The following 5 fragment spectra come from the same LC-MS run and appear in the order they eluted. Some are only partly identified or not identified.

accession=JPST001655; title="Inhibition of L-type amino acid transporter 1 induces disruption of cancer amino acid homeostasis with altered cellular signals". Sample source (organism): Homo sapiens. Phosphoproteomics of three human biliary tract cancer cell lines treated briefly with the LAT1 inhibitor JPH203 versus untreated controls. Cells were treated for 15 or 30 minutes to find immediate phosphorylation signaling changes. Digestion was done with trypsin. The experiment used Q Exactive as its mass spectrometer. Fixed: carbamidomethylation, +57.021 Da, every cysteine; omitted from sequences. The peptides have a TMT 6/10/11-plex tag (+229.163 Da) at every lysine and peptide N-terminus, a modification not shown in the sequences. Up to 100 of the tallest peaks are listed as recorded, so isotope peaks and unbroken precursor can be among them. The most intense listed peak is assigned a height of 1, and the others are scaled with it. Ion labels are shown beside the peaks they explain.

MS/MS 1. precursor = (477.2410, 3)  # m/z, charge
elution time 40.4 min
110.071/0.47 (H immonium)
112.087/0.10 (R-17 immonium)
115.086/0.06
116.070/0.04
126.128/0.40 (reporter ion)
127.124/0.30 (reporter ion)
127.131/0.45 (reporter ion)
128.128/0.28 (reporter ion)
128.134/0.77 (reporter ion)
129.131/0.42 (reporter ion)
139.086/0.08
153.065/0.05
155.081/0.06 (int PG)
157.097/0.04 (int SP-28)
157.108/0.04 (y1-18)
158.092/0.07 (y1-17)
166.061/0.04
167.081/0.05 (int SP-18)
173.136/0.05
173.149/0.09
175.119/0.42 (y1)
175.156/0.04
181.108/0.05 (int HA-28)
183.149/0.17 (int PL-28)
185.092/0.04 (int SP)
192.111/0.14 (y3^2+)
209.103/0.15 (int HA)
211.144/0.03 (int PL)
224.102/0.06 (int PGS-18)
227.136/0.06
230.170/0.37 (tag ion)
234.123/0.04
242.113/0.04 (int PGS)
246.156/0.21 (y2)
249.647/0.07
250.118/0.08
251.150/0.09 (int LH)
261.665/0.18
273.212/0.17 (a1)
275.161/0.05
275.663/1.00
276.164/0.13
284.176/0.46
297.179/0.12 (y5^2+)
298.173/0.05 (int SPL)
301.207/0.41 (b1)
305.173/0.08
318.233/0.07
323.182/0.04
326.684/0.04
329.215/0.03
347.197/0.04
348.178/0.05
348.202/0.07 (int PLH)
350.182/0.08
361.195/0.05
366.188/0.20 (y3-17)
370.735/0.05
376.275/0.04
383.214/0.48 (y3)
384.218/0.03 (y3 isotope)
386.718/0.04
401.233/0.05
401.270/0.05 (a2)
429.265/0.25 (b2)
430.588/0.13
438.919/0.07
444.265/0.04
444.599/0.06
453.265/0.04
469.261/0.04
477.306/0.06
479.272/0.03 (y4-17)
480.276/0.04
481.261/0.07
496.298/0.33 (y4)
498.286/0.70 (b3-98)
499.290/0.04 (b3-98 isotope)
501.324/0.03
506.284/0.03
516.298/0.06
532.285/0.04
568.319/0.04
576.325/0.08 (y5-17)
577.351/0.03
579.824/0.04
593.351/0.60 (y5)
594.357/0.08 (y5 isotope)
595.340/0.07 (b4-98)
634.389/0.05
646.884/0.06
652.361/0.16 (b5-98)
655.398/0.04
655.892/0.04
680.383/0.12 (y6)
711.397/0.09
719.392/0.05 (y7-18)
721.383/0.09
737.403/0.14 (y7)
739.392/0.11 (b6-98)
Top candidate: AQS(ph)PGSPLHAR
Posterior probability: 99%
Other contenders: none
Elemental formula: C55[13C]4H98N18[15N]O20P
Error: -4.6 ppm

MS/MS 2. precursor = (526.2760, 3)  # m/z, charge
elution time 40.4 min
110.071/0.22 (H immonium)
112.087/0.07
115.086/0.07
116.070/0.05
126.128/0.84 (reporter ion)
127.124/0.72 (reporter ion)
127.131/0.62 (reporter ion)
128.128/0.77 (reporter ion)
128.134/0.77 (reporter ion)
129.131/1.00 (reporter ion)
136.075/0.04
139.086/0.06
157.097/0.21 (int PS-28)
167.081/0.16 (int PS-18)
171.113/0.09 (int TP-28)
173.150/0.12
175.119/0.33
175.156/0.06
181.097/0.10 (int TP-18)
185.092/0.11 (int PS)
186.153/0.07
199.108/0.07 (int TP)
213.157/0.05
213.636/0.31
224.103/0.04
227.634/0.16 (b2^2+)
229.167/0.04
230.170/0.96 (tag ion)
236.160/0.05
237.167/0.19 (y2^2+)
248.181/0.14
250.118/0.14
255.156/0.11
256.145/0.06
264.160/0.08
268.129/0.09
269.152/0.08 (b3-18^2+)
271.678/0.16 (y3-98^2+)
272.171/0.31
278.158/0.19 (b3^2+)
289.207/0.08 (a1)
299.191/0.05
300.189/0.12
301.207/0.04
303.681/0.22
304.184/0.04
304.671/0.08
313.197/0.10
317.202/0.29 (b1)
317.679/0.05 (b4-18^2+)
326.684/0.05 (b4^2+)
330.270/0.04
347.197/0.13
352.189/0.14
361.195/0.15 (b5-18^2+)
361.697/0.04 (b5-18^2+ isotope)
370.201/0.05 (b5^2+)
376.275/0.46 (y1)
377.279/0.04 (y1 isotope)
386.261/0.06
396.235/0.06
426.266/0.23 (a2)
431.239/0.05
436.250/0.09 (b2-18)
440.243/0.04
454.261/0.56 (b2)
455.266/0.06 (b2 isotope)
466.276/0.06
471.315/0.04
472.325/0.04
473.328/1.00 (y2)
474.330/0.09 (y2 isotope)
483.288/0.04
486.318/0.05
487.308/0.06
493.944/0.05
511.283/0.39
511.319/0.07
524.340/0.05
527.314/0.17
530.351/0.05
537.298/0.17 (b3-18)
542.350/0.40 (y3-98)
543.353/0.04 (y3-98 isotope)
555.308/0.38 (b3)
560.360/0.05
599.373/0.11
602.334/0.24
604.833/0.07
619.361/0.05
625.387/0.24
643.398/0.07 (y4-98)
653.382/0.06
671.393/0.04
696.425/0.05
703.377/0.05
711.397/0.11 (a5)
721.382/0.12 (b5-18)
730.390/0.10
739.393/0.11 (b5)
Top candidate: SHTPSPTS(ph)PK
Posterior probability: 85%
Other contenders: SHTPSPT(ph)SPK, 10%
The doubt is over which residue is modified.
Elemental formula: C60[13C]8H112N15[15N]2O23P
Error: -0.1 ppm

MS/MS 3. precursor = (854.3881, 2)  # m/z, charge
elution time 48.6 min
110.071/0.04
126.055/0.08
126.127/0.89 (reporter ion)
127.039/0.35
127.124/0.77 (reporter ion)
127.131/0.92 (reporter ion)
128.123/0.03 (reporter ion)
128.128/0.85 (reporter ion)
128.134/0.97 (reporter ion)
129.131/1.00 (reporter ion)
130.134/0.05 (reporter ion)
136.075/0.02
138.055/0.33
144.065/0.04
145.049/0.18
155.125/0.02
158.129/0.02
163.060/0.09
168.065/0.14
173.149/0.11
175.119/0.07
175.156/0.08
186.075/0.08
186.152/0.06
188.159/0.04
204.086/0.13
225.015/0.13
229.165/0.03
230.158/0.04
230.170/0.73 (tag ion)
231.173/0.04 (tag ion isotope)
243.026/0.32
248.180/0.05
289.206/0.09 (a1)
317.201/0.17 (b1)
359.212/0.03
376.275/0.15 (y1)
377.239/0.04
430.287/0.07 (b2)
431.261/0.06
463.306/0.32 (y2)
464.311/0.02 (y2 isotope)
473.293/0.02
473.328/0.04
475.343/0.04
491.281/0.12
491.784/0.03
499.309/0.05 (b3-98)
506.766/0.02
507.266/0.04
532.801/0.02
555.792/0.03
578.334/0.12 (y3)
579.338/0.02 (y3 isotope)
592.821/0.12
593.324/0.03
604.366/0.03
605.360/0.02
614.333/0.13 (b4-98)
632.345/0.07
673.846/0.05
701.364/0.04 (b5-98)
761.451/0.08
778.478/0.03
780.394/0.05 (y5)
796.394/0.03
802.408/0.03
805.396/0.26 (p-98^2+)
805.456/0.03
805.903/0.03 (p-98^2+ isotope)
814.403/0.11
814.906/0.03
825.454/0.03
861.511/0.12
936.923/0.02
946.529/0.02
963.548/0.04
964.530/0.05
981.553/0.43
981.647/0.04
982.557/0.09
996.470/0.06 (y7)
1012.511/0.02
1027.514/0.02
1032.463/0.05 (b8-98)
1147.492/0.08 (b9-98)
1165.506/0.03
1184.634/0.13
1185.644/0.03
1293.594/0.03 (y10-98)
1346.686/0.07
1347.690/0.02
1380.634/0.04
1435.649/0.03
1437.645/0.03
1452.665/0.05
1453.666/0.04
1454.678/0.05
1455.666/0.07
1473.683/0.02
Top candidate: SLS(ph)DSESDDSK
Posterior probability: 80%
Other contenders: SLSDS(ph)ESDDSK, 20%
The doubt is over which residue is modified.

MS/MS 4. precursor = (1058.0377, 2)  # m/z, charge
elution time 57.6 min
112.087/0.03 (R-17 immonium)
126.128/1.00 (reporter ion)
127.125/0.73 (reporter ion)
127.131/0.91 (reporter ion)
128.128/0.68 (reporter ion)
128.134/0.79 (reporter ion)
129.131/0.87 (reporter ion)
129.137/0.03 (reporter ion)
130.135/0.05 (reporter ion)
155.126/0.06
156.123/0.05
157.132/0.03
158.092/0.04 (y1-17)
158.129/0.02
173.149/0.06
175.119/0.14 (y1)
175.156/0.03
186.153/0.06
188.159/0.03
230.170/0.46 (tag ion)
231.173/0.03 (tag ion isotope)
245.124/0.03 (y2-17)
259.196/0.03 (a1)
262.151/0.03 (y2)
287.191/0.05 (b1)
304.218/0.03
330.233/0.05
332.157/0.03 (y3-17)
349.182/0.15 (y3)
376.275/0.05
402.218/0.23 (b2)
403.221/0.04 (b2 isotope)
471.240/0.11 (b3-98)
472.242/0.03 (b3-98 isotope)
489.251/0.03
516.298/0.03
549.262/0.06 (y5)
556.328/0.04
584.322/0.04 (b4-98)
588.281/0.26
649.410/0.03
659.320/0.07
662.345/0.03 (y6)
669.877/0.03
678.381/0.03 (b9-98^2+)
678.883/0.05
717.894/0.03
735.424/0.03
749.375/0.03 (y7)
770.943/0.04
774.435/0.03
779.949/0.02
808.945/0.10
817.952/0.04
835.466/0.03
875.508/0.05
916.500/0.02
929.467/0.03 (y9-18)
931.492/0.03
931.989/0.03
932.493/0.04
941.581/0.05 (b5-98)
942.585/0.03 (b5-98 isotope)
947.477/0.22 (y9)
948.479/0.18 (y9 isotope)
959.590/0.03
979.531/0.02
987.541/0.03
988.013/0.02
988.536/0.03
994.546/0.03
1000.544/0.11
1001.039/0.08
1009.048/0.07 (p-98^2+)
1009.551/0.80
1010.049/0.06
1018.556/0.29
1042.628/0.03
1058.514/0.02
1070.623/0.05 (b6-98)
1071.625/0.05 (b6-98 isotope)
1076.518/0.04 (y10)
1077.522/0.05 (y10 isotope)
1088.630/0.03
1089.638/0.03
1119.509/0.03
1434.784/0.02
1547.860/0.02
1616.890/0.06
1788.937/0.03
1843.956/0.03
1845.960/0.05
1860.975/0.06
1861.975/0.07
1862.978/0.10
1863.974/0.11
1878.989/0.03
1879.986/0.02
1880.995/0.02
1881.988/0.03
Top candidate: GDS(ph)LKEPTSIAESSR
Posterior probability: 99%
Other contenders: none
Elemental formula: C80[13C]8H150N21[15N]2O34P
Error: -2.5 ppm

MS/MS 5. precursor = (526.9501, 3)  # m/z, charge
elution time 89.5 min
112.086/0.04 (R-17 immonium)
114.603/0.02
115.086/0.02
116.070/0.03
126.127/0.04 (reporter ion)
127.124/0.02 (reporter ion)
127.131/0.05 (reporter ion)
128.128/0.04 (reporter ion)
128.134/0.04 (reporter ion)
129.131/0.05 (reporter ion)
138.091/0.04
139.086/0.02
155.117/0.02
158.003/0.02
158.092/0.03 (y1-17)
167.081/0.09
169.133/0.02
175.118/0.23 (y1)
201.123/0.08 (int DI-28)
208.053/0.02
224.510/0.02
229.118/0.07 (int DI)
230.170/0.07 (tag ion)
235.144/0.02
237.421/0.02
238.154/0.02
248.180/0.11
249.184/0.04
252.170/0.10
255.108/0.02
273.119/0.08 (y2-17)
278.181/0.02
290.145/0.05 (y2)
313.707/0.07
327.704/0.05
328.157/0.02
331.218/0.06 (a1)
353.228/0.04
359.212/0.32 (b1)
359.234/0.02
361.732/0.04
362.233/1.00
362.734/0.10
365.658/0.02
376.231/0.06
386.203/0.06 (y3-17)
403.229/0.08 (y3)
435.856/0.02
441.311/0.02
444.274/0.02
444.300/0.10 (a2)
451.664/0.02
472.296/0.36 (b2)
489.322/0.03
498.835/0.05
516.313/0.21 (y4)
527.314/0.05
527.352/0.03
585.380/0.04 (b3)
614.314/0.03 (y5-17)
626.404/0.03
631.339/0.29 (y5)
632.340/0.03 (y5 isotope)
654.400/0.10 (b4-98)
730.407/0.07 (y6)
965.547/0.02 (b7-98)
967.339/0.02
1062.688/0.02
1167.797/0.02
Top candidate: EILS(ph)PVDIIDR
Posterior probability: 99%
Other contenders: none
Elemental formula: C64[13C]4H117N15[15N]O24P
Error: +1.0 ppm